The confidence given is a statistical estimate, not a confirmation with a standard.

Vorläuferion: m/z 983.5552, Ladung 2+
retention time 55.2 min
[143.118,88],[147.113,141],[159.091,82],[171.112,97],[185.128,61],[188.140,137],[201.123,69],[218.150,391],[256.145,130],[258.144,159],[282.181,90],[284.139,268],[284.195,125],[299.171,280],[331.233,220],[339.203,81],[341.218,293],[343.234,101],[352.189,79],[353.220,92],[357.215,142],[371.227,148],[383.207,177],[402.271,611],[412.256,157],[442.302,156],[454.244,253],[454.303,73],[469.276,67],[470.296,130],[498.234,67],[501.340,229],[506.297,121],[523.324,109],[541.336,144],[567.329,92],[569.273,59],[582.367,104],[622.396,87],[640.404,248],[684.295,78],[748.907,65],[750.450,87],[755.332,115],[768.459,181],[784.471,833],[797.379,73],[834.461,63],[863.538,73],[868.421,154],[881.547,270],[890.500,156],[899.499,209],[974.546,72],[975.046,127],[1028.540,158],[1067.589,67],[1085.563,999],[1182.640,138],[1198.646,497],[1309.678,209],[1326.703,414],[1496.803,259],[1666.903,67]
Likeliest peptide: VSLGLK(ac)QLGEDPWVAIAK
Confidence: probable, 90%
Alternatives: none
Formula: C91H148N22O26; Calculated monoisotopic mass: 1965.0935 Da; Explained intensity: 87%; Observed mass: 1965.096 Da
Annotated peaks:
143.118  imm K(ac)
147.113  y1
159.091  imm W
171.112  LG internal
185.128  AI internal
201.123  y2-NH3
218.150  y2
256.145  PW-CO internal
258.144  SLG internal
282.181  b3-H2O
284.139  PW internal
284.195  LK(ac) internal
299.171  K(ac)Q internal
331.233  y3
339.203  b4-H2O
341.218  GLK(ac) internal
357.215  b4
371.227  SLGL internal
383.207  PWV internal
402.271  y4
412.256  LK(ac)Q internal
442.302  a5
454.244  PWVA internal
454.303  LGLK(ac) internal
469.276  GLK(ac)Q internal
470.296  b5
498.234  DPWV internal
501.340  y5
567.329  PWVAI internal
622.396  b6-H2O
640.404  b6
748.907  y13 2+
750.450  b7-H2O
768.459  b7
784.471  y7
863.538  b8-H2O
881.547  b8
890.500  y16 2+
899.499  y8
974.546  parent-H2O 2+
975.046  parent-NH3 2+
1028.540  y9
1085.563  y10
1182.640  b11
1198.646  y11
1309.678  y12-NH3
1326.703  y12
1496.803  y13
1666.903  y15

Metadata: Recorded for this sample: method: data-dependent acquisition. The proteins were cleaved with trypsin. The method of fragmentation was HCD.